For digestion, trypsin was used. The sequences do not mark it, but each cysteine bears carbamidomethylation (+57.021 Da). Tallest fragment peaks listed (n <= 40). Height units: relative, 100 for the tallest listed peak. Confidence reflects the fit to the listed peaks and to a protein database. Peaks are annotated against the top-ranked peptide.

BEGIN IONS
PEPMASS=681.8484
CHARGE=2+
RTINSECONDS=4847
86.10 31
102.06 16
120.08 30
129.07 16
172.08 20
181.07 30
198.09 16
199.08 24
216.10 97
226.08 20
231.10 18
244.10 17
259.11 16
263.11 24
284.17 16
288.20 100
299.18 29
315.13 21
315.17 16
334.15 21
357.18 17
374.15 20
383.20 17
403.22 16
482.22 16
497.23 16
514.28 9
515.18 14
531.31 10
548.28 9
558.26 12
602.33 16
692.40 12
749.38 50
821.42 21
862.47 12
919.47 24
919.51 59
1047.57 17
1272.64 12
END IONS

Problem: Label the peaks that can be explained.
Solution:
y2: 288.20
y3: 403.22
y6: 602.33
y7: 749.38
y8: 862.47
y9: 919.51
b2: 216.10
b3: 315.17
y5-NH3: 514.28
b2-H2O: 198.09
b2-NH3: 199.08
AAGD internal: 315.13
AGDI internal: 357.18

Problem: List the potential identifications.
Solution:
#1 TNVEGLFAAGDIR	secure

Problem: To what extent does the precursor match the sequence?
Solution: m/z (calc) = 681.8542; error = -8.6 ppm.

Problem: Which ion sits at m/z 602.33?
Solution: m/z 602.33 corresponds to y6, i.e. the last 6 residues (AAGDIR), charge 1+.

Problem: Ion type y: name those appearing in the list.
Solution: y2, y3, y6, y7, y8 and y9.